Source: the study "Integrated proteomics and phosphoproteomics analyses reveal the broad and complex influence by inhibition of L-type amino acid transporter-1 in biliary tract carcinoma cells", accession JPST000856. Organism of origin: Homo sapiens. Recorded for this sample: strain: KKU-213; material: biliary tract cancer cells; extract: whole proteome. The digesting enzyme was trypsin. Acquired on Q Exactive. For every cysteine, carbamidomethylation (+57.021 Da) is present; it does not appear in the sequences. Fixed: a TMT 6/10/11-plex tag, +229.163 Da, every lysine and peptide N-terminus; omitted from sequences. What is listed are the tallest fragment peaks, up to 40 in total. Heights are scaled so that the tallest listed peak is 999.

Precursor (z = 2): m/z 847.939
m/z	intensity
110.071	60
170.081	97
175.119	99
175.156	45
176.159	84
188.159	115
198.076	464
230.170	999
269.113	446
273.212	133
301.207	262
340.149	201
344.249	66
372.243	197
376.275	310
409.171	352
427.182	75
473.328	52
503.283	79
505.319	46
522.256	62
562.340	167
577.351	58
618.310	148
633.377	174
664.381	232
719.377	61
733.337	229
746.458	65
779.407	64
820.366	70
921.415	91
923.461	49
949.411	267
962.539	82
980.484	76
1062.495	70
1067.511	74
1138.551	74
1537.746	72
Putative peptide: AAMDN[Deamidated]SEIAGEK
Confidence: 0.99
Runners-up: none close
Monoisotopic mass: 1693.8598 Da
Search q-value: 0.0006
Neutral mass: 1693.863 Da
Residues the ladder does not order: none
What each peak is:
110.071	60	unassigned
170.081	97	unassigned
175.119	99	unassigned
175.156	45	unassigned
176.159	84	unassigned
188.159	115	unassigned
198.076	464	unassigned
230.170	999	tag ion
269.113	446	unassigned
273.212	133	a1
301.207	262	b1
340.149	201	unassigned
344.249	66	a2
372.243	197	b2
376.275	310	y1
409.171	352	unassigned
427.182	75	unassigned
473.328	52	unassigned
503.283	79	b3
505.319	46	y2
522.256	62	unassigned
562.340	167	y3
577.351	58	unassigned
618.310	148	b4
633.377	174	y4
664.381	232	unassigned
719.377	61	unassigned
733.337	229	b5
746.458	65	y5
779.407	64	unassigned
820.366	70	b6
921.415	91	a7
923.461	49	unassigned
949.411	267	b7
962.539	82	y7
980.484	76	unassigned
1062.495	70	b8
1067.511	74	unassigned
1138.551	74	unassigned
1537.746	72	unassigned